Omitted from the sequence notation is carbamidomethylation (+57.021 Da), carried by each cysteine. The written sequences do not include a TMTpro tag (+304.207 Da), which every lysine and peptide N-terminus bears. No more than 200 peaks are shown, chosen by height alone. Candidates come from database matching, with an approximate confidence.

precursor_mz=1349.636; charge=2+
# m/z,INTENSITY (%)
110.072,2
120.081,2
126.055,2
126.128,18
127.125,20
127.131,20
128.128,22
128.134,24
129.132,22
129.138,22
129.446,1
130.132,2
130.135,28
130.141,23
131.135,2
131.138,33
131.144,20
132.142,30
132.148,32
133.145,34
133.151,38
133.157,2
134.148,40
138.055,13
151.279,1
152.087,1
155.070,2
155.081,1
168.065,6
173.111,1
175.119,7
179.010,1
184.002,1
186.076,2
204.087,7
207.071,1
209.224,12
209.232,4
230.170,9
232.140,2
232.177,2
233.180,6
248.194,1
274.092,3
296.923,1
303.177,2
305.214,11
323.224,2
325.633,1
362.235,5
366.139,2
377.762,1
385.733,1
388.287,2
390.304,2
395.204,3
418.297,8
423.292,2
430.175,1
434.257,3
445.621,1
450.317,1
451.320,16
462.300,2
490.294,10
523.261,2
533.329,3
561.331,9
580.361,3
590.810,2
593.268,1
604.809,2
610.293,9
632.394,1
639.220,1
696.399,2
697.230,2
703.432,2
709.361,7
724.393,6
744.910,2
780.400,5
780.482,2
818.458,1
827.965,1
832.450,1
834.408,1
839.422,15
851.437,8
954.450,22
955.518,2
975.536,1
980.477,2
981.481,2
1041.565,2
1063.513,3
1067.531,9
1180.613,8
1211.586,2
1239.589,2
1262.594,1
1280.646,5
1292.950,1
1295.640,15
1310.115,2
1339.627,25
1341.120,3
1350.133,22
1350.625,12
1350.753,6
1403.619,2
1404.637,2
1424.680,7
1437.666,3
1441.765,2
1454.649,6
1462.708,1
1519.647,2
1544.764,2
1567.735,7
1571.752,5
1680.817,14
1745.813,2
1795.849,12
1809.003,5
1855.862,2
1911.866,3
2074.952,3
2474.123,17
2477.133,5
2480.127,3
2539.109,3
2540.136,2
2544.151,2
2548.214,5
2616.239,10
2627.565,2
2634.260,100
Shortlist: {"GQAYDDLLDEFM(ox)EAAVSQYGR": 0.99}
Explained intensity: 64% | Backbone bonds with an ion: 20 of 20 | From protein: Malic enzyme (ME1, A0A9F2KUI1) | Protein positions: 143-163 | Protein's organism: Python bivittatus | Order not fixed by the main ion series: none
Ion assignments:
m/z 120.081: imm(F)
m/z 126.128: reporter ion
m/z 127.125: reporter ion
m/z 127.131: reporter ion
m/z 128.128: reporter ion
m/z 128.134: reporter ion
m/z 129.132: reporter ion
m/z 129.138: reporter ion
m/z 130.132: reporter ion
m/z 130.135: reporter ion
m/z 130.141: reporter ion
m/z 131.135: reporter ion
m/z 131.138: reporter ion
m/z 131.144: reporter ion
m/z 132.142: reporter ion
m/z 132.148: reporter ion
m/z 133.145: reporter ion
m/z 133.151: reporter ion
m/z 133.157: reporter ion
m/z 134.148: reporter ion
m/z 175.119: y1
m/z 232.140: y2
m/z 305.214: cleaved tag
m/z 362.235: b1
m/z 395.204: y3
m/z 462.300: a2
m/z 490.294: b2
m/z 523.261: y4
m/z 561.331: b3
m/z 593.268: y5-NH3
m/z 610.293: y5
m/z 696.399: a4
m/z 709.361: y6
m/z 724.393: b4
m/z 780.400: y7
m/z 834.408: y8-NH3
m/z 839.422: b5
m/z 851.437: y8
m/z 954.450: b6
m/z 980.477: y9
m/z 981.481: y9+i
m/z 1063.513: y10-CH4SO
m/z 1067.531: b7
m/z 1180.613: b8
m/z 1295.640: b9
m/z 1339.627: y12-CH4SO
m/z 1341.120: p-NH3(2+)
m/z 1403.619: y12
m/z 1404.637: y12+i
m/z 1424.680: b10
m/z 1454.649: y13-CH4SO
m/z 1567.735: y14-CH4SO
m/z 1571.752: b11
m/z 1680.817: y15-CH4SO
m/z 1795.849: y16-CH4SO

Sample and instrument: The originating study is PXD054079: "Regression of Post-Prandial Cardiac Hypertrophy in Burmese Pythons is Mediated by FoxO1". organism=Python bivittatus. The sample: material: heart ventricle tissue; mixed: pooled feeding timepoints (TMT multiplex). The protease here was trypsin. Instrument | Q Exactive HF-X. Note that fragments of known charge are reported as if singly charged.